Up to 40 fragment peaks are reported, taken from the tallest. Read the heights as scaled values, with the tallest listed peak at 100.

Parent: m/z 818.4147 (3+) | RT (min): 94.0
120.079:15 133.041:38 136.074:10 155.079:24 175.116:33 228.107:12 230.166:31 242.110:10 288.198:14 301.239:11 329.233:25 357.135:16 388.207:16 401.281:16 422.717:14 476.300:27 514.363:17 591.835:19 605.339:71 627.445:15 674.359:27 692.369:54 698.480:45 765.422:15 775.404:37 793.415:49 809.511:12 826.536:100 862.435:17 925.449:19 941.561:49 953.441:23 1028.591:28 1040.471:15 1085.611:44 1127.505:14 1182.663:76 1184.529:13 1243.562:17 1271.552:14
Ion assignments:
Imm-F	120.079
Imm-C(cam)	133.041
internal-PG	155.079
y1	175.116
cleaved tag	230.166
internal-GSP	242.110
y2	288.198
a1	301.239
b1	329.233
internal-PGSN[Deamidated]	357.135
y3	401.281
b2	476.300
y4	514.363
y11²⁺	591.835
b3	605.339
y5	627.445
b4-H2O	674.359
b4	692.369
y6	698.480
a5	765.422
b5-H2O	775.404
b5	793.415
y7-NH3	809.511
y7	826.536
a6	925.449
y8	941.561
b6	953.441
y9	1028.591
b7	1040.471
y10	1085.611
b8	1127.505
y11	1182.663
b9	1184.529
a10	1243.562
b10	1271.552
Best match: [TMT6plex]-VFESTC[Carbamidomethyl]SSGSPGSN[Deamidated]QALLLLR - very strong
PTMs: a TMT 6/10/11-plex tag on the N-terminus, carbamidomethylation on C6 and deamidation on N14
Calculated monoisotopic mass: 2452.2471 Da
Precursor error: -10.1 ppm
Share of listed intensity explained: 94%
Bond coverage: 20 of 20
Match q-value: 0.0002
Precursor neutral mass: 2452.222 Da
Residues the ladder does not order: none

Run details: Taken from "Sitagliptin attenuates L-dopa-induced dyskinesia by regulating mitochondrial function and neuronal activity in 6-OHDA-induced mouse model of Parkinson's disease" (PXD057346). Derived from Mus musculus. Proteolysis was carried out with trypsin. The mass spectrometer used was Orbitrap Exploris 240, with HCD as the fragmentation method.